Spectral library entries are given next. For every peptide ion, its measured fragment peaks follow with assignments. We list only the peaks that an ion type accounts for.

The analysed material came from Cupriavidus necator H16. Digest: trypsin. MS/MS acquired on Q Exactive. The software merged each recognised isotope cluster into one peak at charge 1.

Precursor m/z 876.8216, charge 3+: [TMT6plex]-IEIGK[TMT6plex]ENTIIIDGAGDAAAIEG
102.056 / 5 "imm(E)"; 187.072 / 18 "y2-H2O"; 215.140 / 5 "int TI"; 230.171 / 40 "cleaved tag"; 243.135 / 7 "int EI"; 244.094 / 9 "int EN"; 301.116 / 6 "int DGAG"; 315.262 / 12 "a1"
343.256 / 31 "b1"; 928.056 / 14 "b13++"; 1128.702 / 6 "b6"; 1242.748 / 9 "b7"; 1325.787 / 14 "b8-H2O"; 1343.798 / 44 "b8"; 1438.871 / 19 "b9-H2O"; 1456.882 / 89 "b9"
1569.964 / 100 "b10"; 1683.049 / 33 "b11"; 1798.073 / 37 "b12"; 1926.123 / 12 "b14"; 2098.184 / 35 "b16"; 2169.212 / 13 "b17"; 2240.238 / 10 "b18"
Confidence in the match: secure

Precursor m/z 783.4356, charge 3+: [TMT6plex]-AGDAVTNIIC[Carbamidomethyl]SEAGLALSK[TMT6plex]
102.056 / 10 "imm(E)"; 133.044 / 11 "imm(C(cam))"; 143.118 / 10 "int AV-CO"; 171.114 / 15 "int AV"; 217.083 / 9 "int SE"; 230.171 / 100 "cleaved tag"; 359.103 / 11 "int C[Carbamidomethyl]SE-H2O"; 376.277 / 90 "y1"
377.114 / 10 "int C[Carbamidomethyl]SE"; 463.309 / 76 "y2"; 473.256 / 9 "b3"; 544.294 / 17 "b4"; 576.394 / 42 "y3"; 643.362 / 28 "b5"; 647.430 / 56 "y4"; 744.412 / 12 "b6"
817.536 / 21 "y6"; 840.445 / 25 "b7-H2O"; 858.453 / 82 "b7"; 971.535 / 51 "b8"; 1084.619 / 63 "b9"
Confidence in the match: secure

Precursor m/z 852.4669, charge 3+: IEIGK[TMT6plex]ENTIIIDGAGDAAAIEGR
175.120 / 17 "y1"; 230.171 / 32 "cleaved tag"; 232.142 / 32 "y2"; 616.343 / 12 "y6"; 687.381 / 69 "y7"; 770.500 / 30 "b5"; 859.430 / 33 "y9"; 881.533 / 28 "b6-H2O"
899.545 / 33 "b6"; 930.467 / 15 "y10"; 987.488 / 100 "y11"; 1013.584 / 32 "b7"; 1086.640 / 16 "a8"; 1096.623 / 33 "b8-H2O"; 1102.515 / 73 "y12"; 1114.635 / 23 "b8"
1199.724 / 55 "a9"; 1209.705 / 43 "b9-H2O"; 1215.599 / 77 "y13"; 1227.721 / 14 "b9"; 1328.683 / 55 "y14"
Confidence in the match: secure

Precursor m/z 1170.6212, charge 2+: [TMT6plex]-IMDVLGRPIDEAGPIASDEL
183.150 / 16 "int PI-CO"; 211.145 / 8 "int PI"; 230.172 / 64 "cleaved tag"; 243.136 / 12 "y2-H2O"; 245.078 / 10 "int DE"; 315.262 / 31 "a1"; 326.173 / 7 "int PID"; 343.257 / 36 "b1"
474.298 / 13 "b2"; 589.324 / 74 "b3"; 688.393 / 22 "b4"; 801.476 / 19 "b5"; 997.581 / 14 "b7-NH3"; 1014.603 / 18 "b7"; 1162.115 / 8 "precursor-NH3++"; 1339.767 / 82 "b10"
1468.807 / 23 "b11"; 1539.775 / 10 "y15"; 1596.870 / 34 "b13"; 1652.851 / 6 "y16"; 1693.921 / 32 "b14"; 1751.915 / 14 "y17"; 1779.010 / 46 "a15"; 1807.007 / 41 "b15"
1878.043 / 31 "b16"; 1965.078 / 10 "b17"; 1997.998 / 11 "y19"; 2080.103 / 62 "b18"; 2209.149 / 18 "b19"; 2340.239 / 100 "precursor"
Confidence in the match: secure